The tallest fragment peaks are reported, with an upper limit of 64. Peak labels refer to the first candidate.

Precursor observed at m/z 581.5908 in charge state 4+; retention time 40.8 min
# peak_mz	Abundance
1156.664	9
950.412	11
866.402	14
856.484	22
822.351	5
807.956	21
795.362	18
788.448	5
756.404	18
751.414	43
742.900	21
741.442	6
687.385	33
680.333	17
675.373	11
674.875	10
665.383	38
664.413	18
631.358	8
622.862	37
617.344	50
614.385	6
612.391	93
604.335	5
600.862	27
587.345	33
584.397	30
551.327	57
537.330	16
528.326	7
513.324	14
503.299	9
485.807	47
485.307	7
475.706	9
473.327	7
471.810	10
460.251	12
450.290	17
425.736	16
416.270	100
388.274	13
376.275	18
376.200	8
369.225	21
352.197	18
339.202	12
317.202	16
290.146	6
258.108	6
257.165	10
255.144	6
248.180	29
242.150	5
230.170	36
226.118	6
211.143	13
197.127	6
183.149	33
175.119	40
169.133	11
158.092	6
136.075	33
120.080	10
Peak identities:
y_1-NH3+: 158.092
int(VP-CO): 169.133
y_1+: 175.119
int(PL-CO): 183.149
int(VP): 197.127
int(PL): 211.143
int(PQ): 226.118
tag ion: 230.170
int(LQ): 242.150
y_2-NH3+: 255.144
int(QE): 258.108
b_1+: 317.202
int(PLQ): 339.202
y_3-NH3+: 352.197
y_3+: 369.225
a_2+: 388.274
b_2+: 416.270
b_3+: 513.324
a_4+: 584.397
y_10++: 587.345
b_4+: 612.391
y_11++: 622.862
y_6+: 664.413
y_12++: 687.385
y_13-NH3++: 742.900
y_13++: 751.414
y_14++: 807.956
y_15++: 856.484
y_10-NH3+: 1156.664
Best match: (tmt)-SVPVPLQEAPQQRPVVPPR
Probability correct: 99%
Alternatives: none found
Mods: a TMT 6/10/11-plex tag on the N-terminus; Molecular formula: C102[13C]4H176N29[15N]O28; Bonds covered: 12 of 18; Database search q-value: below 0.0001; Species: Homo sapiens; Order not shown by the fragments: P10-R13, P14-V16

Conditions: The origin of the sample is Homo sapiens. Sample details: strain: SaOS-2; material: osteosarcoma cells; tmt mix: MST4 overexpression and empty vector control, three replicates each. Proteins were subjected to digestion with trypsin. The peptide ions were fragmented by HCD; the mass spectrometer was Orbitrap Fusion.